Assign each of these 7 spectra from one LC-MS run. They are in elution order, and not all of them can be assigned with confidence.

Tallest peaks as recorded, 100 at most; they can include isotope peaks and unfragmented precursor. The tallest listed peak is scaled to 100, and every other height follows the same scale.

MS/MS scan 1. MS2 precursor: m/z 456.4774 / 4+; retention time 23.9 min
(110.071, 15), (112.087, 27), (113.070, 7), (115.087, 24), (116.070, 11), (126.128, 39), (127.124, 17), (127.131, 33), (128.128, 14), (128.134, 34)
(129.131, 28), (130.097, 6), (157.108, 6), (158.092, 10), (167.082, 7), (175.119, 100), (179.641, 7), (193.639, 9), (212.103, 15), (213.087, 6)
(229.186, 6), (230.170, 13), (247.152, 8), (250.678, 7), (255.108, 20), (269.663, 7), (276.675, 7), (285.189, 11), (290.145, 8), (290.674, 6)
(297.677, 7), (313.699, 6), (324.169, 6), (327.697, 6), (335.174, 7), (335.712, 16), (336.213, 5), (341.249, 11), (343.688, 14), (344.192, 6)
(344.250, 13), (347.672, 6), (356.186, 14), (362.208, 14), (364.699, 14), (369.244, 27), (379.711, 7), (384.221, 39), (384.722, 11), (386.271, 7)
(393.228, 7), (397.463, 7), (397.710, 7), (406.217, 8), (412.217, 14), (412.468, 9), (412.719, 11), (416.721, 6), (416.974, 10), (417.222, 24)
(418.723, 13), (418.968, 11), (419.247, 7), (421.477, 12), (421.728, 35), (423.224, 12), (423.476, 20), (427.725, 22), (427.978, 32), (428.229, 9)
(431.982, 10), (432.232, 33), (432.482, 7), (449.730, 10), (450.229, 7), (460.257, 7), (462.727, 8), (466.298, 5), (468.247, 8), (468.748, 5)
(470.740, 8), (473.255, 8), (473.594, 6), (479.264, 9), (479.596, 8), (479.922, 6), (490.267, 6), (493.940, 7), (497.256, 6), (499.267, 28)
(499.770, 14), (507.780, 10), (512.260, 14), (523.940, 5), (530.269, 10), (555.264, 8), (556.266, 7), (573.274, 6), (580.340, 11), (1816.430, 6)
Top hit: (+229.16)-RPNTSPDRGS(+79.97)RDR (likely)
Matched peaks: 112.09 is R-NH3 immonium, 126.13 is reporter, 127.12 is reporter, 127.13 is reporter, 128.13 is reporter, 128.13 is reporter, 129.13 is reporter, 157.11 is y1-H2O, 158.09 is y1-NH3, 175.12 is y1, 193.64 is b1²⁺, 230.17 is intact tag, 290.15 is y2, 290.67 is b3-NH3²⁺, 364.70 is y6-H3PO4²⁺, 384.22 is b5-H2O²⁺, 384.72 is b5-H2O²⁺ M+1, 386.27 is b1, 393.23 is b5²⁺, 431.98 is prec-H3PO4⁴⁺, 466.30 is b2-NH3, 470.74 is y8-H3PO4²⁺, 499.27 is b7²⁺, 499.77 is b7²⁺ M+1, 580.34 is b3-NH3

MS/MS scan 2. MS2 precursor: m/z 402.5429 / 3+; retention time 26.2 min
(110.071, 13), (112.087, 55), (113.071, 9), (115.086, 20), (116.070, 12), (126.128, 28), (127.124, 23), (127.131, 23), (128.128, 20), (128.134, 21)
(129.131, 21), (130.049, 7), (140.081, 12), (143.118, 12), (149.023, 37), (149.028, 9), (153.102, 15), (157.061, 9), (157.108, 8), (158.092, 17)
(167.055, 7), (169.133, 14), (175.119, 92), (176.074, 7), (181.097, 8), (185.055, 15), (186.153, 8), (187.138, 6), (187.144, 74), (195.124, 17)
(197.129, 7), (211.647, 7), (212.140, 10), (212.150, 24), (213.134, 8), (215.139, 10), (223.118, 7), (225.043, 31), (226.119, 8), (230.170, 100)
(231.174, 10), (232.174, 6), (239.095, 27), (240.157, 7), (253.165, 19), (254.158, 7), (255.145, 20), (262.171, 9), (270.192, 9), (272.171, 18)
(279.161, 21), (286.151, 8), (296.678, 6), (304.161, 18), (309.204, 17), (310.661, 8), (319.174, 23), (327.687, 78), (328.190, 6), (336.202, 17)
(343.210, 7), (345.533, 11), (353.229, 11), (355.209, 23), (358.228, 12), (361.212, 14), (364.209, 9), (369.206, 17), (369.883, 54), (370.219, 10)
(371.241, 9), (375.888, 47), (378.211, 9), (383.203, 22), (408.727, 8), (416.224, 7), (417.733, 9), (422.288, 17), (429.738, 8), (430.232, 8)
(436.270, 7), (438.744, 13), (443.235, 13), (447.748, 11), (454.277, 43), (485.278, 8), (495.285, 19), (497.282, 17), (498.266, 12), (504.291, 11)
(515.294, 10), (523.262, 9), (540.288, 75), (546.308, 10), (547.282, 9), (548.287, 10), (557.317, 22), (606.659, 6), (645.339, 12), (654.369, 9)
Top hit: not identified

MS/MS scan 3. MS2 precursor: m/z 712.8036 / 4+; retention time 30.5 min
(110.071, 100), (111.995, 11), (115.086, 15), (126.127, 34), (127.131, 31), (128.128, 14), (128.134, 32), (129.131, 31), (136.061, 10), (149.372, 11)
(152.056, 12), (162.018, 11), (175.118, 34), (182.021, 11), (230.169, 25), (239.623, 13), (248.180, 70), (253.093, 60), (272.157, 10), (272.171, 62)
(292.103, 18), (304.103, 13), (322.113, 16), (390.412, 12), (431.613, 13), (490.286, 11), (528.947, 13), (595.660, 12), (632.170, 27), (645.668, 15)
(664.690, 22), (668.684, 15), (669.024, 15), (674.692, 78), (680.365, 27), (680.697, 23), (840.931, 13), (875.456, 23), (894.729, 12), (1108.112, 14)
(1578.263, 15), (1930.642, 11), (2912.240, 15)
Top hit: no peptide assigned

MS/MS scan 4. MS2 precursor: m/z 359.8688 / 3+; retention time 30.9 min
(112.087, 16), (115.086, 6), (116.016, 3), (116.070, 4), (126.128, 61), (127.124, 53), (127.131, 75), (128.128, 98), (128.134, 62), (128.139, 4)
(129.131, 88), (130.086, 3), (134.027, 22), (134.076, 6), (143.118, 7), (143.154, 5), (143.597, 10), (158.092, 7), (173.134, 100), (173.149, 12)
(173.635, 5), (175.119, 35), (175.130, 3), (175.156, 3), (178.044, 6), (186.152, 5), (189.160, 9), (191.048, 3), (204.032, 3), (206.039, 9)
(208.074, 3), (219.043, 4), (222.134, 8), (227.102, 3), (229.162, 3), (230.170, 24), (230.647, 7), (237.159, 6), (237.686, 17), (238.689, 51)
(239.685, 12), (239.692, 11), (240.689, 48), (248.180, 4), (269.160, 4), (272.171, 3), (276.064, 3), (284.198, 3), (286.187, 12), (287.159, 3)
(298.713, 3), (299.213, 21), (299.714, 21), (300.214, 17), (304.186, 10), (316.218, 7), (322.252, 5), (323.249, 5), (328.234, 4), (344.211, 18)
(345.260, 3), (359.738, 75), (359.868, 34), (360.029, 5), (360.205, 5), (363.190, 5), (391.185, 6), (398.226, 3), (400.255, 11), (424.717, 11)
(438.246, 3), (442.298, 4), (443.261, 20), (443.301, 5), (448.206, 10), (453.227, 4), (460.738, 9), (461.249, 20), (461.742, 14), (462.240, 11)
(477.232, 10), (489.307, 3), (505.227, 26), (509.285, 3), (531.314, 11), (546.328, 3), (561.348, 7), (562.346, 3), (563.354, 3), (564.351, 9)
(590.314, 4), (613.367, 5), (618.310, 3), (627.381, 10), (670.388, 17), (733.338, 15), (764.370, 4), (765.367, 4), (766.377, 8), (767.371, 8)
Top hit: no peptide assigned

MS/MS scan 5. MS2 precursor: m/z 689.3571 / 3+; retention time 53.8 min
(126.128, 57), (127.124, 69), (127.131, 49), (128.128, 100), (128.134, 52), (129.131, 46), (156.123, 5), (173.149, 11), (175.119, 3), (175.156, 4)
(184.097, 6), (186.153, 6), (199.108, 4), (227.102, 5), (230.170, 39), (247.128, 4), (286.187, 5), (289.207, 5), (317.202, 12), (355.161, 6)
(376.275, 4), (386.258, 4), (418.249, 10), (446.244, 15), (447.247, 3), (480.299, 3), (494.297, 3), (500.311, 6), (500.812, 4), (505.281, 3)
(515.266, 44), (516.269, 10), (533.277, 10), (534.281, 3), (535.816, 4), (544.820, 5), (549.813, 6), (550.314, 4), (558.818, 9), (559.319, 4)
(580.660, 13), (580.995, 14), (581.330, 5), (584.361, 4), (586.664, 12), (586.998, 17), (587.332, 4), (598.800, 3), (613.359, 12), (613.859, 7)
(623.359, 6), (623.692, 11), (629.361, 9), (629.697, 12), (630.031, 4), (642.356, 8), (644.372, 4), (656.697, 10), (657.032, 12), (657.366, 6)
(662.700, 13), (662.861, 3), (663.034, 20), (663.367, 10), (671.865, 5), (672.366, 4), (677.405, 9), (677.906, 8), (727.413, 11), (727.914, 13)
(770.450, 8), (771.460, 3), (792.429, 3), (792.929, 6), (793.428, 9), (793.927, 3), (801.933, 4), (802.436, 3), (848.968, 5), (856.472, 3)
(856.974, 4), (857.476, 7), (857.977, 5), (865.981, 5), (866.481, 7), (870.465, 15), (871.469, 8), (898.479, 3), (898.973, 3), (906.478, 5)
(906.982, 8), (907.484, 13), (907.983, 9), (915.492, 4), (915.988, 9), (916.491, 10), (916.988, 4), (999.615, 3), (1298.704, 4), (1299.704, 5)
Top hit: unassigned

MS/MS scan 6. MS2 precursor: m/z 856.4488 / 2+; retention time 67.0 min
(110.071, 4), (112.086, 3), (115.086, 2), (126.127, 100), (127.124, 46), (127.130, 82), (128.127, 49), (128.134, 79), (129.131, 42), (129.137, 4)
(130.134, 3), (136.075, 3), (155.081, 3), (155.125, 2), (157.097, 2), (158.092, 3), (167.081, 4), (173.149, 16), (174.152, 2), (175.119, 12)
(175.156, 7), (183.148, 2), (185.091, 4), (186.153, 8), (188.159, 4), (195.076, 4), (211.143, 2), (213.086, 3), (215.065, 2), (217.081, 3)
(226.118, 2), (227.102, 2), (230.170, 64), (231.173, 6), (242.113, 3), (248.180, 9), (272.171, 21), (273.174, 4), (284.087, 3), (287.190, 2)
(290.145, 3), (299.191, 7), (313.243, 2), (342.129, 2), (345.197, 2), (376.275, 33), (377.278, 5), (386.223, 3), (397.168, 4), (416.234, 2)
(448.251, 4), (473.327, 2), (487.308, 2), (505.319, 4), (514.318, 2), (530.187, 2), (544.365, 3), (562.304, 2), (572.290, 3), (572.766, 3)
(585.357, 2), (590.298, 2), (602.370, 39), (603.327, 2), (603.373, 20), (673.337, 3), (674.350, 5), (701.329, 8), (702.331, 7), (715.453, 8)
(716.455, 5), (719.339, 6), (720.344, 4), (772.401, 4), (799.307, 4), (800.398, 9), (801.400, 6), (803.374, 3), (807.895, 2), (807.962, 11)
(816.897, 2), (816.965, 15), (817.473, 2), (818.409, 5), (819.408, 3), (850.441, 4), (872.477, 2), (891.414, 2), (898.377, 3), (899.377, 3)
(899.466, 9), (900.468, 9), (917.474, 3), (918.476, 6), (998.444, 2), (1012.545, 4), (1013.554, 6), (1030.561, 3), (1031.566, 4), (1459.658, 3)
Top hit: no reliable match

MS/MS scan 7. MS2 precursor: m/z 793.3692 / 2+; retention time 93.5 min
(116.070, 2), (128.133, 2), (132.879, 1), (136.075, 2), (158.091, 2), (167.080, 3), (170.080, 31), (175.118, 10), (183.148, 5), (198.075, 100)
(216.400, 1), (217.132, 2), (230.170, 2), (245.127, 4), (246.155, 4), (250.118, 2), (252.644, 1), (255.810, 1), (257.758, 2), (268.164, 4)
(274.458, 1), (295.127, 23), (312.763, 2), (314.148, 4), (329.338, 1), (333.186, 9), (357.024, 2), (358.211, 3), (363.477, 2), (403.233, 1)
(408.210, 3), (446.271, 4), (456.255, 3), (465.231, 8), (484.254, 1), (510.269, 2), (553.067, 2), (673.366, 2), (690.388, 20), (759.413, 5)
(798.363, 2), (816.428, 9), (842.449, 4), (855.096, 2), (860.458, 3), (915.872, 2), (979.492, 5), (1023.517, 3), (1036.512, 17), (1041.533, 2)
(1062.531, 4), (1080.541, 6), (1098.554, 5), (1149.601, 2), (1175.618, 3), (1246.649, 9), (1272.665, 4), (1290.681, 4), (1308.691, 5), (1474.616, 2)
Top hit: unknown

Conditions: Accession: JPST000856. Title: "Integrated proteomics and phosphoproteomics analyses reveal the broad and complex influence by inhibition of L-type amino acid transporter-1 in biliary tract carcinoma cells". The sample comes from Homo sapiens. Conditions of this sample: strain: HuCCT1; material: biliary tract cancer cells; extract: IMAC phosphopeptide enrichment. Enzyme used for proteolysis: trypsin. Run on Q Exactive.